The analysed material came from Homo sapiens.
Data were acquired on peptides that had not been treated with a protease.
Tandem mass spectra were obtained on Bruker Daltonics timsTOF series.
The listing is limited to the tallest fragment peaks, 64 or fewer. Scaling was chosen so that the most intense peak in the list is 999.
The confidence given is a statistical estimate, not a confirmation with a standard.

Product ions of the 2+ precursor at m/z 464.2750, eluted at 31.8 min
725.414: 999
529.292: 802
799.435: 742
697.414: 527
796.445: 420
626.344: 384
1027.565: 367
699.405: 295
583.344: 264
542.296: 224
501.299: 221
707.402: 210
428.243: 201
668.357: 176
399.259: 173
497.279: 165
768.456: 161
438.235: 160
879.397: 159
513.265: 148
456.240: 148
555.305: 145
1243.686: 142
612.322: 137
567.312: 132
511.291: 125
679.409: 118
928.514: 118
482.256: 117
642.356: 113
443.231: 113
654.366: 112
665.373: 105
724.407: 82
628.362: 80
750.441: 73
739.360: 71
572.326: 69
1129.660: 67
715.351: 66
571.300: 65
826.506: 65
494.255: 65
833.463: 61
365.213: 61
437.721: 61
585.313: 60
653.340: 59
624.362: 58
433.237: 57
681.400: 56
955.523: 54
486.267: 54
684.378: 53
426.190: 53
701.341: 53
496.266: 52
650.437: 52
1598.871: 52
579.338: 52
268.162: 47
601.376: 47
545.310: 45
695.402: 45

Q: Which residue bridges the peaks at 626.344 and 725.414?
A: For a gap of 99.070, the match is valine (V), with residue mass 99.068.

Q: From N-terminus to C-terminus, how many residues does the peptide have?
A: Residues: 9.

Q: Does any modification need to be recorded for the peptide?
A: No reportable modification.

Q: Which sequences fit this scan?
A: TKEGLPVAL, high, 99%

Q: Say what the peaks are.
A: 725.414 (b7), 529.292 (b5), 697.414 (a7), 796.445 (b8), 626.344 (b6), 501.299 (a5), 707.402 (b7-H2O), 428.243 (int(KEGL)), 399.259 (y4), 768.456 (a8), 511.291 (b5-H2O), 826.506 (y8), 268.162 (int(GLP))